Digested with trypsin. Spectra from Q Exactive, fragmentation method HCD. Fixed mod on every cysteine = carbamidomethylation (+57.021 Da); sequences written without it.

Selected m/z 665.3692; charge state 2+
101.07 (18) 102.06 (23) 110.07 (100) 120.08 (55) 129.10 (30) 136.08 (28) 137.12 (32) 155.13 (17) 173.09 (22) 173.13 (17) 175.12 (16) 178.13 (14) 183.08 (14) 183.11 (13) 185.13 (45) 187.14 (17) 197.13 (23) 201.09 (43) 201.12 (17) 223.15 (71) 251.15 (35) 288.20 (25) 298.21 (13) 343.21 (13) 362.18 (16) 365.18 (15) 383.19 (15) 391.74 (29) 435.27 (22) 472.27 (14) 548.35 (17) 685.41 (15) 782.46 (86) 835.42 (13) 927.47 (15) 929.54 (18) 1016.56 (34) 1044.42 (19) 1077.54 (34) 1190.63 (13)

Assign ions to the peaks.
185.13: y1 +R[Label:13C(6)15N(4)]; 298.21: y2 +L; 435.27: y3 +H; 548.35: y4 +L; 685.41: y5 +H; 343.21: y5²⁺; 782.46: y6 +P; 391.74: y6²⁺; 929.54: y7 +F; 1016.56: y8 +S; 201.09: b2 +EA; 183.08: b2-H2O; 383.19: b4-H2O; 102.06: a1; 173.09: a2; 173.13: internal LS-CO; 183.11: internal LS-H2O; 201.12: internal LS; 223.15: internal HL-CO; 251.15: internal HL; 110.07: immonium H; 120.08: immonium F

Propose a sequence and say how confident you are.
EALSFPHLHLR[Label:13C(6)15N(4)]
Confidence: 0.99

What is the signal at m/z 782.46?
For m/z 782.46, the assignment is y6: the last 6 residues (PHLHLR), charge 1+.

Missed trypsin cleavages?
None.

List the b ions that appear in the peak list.
b2.